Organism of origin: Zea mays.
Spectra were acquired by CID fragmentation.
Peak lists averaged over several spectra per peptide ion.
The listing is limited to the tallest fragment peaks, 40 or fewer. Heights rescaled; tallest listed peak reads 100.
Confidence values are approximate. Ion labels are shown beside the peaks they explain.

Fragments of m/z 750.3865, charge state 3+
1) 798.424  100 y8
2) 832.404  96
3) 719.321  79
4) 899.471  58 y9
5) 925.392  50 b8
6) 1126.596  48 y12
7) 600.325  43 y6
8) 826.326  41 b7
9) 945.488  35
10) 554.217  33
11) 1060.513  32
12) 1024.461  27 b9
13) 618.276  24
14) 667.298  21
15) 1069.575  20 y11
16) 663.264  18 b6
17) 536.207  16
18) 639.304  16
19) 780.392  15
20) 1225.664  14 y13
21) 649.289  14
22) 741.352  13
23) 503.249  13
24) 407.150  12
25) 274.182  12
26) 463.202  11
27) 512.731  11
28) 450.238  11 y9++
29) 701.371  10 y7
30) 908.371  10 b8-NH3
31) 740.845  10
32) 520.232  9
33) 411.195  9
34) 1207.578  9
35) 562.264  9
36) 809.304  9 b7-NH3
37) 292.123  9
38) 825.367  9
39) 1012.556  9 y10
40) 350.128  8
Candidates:
1) AQQDGYYVVVGGITPTPLGEGK: 99%
Molecular formula: C101H157N25O33; Calculated monoisotopic mass: 2248.1376 Da; Explained intensity: 47%; Order taken from the database: A1-Y6, P17-K22